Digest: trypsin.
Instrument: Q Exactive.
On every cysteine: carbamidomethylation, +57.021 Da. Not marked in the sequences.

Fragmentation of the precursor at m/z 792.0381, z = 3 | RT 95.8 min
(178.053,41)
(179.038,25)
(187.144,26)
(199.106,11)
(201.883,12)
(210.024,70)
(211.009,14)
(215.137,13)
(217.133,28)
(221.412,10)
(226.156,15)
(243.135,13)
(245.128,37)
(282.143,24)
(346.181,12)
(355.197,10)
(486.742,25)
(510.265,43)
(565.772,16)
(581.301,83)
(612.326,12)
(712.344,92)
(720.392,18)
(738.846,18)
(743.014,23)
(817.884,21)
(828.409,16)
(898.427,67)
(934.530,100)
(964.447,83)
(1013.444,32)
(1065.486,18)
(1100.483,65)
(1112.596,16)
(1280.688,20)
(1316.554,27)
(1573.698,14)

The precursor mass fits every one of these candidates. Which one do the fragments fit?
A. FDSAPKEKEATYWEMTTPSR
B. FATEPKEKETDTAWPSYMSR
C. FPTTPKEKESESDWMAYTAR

C fits best. Ion types: b and y; matched: 1 for A, 3 for B and 13 for C.

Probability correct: 0.99
Annotation: 510.265 -> y4, 581.301 -> y5, 712.344 -> y6, 898.427 -> y7, 1013.444 -> y8, 1100.483 -> y9, 1316.554 -> y11, 1573.698 -> y13, 964.447 -> y16²⁺, 1065.486 -> y18²⁺, 743.014 -> y19³⁺, 245.128 -> b2, 346.181 -> b3, 738.846 -> b13²⁺, 217.133 -> a2, 199.106 -> int PT, 226.156 -> int PK, 355.197 -> int PKE